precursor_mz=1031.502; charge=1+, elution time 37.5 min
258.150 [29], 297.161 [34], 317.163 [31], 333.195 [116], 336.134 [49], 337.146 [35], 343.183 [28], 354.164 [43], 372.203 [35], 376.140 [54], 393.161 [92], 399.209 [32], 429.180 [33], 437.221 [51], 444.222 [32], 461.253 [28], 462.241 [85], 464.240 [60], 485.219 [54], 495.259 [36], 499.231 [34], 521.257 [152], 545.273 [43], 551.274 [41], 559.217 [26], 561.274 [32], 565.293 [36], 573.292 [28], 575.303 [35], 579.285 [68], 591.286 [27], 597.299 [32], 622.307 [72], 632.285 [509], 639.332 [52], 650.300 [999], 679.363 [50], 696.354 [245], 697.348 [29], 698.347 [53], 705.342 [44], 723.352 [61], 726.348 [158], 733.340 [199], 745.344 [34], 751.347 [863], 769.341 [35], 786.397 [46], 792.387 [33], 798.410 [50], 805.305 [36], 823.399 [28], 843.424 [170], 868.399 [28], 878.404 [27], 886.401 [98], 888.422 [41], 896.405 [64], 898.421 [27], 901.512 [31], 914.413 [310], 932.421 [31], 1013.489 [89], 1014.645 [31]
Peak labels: 639.332 -> y5; 696.354 -> y6; 843.424 -> y7; 336.134 -> b3; 393.161 -> b4; 521.257 -> b5; 650.300 -> b6; 751.347 -> b7; 914.413 -> b8; 622.307 -> y5-NH3; 632.285 -> b6-H2O; 733.340 -> b7-H2O; 896.405 -> b8-H2O; 723.352 -> a7; 1013.489 -> p-H2O; 258.150 -> int(KE); 333.195 -> int(FGK); 462.241 -> int(FGKE); 464.240 -> int(MFGK); 697.348 -> y6 isotope
Candidate sequences:
#1 GMFGKETYV - 0.99
PTMs: none
Calculated mass: 1030.4794 Da
Share of listed intensity explained: 70%
Bonds covered: 7 of 8
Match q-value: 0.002
Organism: Homo sapiens
Neutral mass: 1030.495 Da

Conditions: The sample was obtained from Homo sapiens. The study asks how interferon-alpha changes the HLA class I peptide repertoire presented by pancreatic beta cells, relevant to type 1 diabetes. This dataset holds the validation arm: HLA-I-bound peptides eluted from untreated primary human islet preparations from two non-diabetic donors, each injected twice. Sample details: material: pancreatic islets; clinical group: non-diabetic donor; treatment: none (untreated); extract: HLA class I-bound peptides (W6/32 immunoprecipitation). No digest: the peptides were measured without adding a protease. MS/MS acquired on timsTOF SCP.